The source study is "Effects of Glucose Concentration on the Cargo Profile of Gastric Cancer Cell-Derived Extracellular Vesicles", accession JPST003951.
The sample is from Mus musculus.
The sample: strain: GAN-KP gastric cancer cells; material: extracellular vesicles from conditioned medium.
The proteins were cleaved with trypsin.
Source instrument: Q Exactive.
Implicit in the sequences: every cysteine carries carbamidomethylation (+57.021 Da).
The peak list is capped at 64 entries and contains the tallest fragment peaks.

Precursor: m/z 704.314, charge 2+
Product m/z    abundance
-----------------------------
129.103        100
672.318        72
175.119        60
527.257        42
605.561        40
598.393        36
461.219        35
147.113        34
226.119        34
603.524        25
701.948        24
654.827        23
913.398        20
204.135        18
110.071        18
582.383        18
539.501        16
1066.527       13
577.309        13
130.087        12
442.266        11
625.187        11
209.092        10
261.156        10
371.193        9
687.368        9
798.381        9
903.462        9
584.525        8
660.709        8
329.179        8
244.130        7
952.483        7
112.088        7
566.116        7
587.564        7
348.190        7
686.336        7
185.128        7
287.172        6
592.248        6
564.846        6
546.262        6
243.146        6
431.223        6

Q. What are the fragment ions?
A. 147.113 = y1 +K | 261.156 = y2 +N | 348.190 = y3 +S | 527.257 = b5 | 798.381 = b8 +VGD | 913.398 = b9 +D | 129.103 = y1-H2O | 130.087 = y1-NH3 | 243.146 = y2-H2O | 244.130 = y2-NH3 | 431.223 = y4-CH4SO | 592.248 = y5-H2O | 672.318 = prec-CH4SO^2 | 112.088 = immonium R-NH3

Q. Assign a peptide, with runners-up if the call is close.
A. RAPSDVGDDM[Oxidation]SNK
Est. probability: 99%

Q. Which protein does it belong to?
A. Syndecan-4 (Sdc4, O35988), residues 116 to 128.

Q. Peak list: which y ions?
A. y1, y2 and y3.